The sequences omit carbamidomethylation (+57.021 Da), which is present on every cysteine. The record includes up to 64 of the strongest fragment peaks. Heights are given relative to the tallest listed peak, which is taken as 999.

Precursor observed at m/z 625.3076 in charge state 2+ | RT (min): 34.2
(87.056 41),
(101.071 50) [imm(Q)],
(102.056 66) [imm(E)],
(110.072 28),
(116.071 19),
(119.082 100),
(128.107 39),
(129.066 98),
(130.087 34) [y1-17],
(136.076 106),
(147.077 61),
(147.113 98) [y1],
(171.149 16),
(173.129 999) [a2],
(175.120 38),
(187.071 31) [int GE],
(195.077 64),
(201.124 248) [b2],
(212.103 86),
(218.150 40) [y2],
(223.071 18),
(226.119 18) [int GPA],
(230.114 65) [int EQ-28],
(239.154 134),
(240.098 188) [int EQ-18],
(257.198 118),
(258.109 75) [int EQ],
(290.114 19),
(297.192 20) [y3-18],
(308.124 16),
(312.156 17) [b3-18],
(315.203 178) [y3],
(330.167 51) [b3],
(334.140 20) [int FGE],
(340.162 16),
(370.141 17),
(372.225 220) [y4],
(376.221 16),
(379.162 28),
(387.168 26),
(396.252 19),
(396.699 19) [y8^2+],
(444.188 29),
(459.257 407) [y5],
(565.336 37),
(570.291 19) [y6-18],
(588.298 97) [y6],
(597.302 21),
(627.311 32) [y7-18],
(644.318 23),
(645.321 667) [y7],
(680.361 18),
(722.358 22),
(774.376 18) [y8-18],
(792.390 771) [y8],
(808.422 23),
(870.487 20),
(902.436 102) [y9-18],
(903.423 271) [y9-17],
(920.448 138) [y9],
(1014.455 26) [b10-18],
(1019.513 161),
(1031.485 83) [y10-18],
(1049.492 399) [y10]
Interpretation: SIEQFGESGPAK (prob. 99%)
Molecular formula: C54H84N14O20
Error: +1.6 ppm
Bonds covered: 10 of 11
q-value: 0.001
Order not fixed by the main ion series: S1-I2

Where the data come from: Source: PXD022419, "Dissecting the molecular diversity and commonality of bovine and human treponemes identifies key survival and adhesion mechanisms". Experimental condition: organism: Treponema phagedenis; material: cell pellet. Proteins were proteolysed with trypsin. Instrument of acquisition: Q Exactive.